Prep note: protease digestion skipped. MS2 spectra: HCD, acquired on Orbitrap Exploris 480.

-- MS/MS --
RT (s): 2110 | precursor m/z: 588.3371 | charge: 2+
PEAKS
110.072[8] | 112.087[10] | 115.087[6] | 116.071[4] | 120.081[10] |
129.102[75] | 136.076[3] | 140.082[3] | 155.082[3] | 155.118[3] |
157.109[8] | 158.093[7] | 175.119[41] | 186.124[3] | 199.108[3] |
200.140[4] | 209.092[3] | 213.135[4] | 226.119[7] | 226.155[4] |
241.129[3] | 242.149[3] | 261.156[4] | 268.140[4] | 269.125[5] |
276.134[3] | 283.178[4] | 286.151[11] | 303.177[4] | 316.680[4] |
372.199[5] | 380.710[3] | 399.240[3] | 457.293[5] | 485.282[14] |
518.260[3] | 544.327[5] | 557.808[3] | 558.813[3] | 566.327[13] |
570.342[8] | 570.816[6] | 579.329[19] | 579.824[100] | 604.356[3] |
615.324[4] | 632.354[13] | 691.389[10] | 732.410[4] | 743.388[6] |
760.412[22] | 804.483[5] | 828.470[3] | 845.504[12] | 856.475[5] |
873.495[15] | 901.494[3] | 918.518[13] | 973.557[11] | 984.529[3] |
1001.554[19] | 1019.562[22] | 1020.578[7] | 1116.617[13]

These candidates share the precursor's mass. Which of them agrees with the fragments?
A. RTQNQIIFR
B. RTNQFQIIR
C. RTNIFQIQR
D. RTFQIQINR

Select C (RTNIFQIQR). Tally of matched b and y ions: 4 for A, 6 for B, 15 for C and 4 for D.

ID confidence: 0.99
Peak assignments: imm(R-NH3) (112.087) | imm(F) (120.081) | y1-H2O (157.109) | y1-NH3 (158.093) | y1 (175.119) | b2-NH3 (241.129) | internal QI (242.149) | internal FQ (276.134) | y2-NH3 (286.151) | y2 (303.177) | b5²⁺ (316.680) | b3 (372.199) | b6²⁺ (380.710) | y3-NH3 (399.240) | b4 (485.282) | y4 (544.327) | prec-H2O²⁺ (579.329) | prec-NH3²⁺ (579.824) | a5 (604.356) | b5-NH3 (615.324) | b5 (632.354) | y5 (691.389) | b6-NH3 (743.388) | b6 (760.412) | y6 (804.483) | a7 (845.504) | b7-NH3 (856.475) | b7 (873.495) | y7-NH3 (901.494) | y7 (918.518) | a8 (973.557) | b8-NH3 (984.529) | b8 (1001.554) | y8 (1019.562)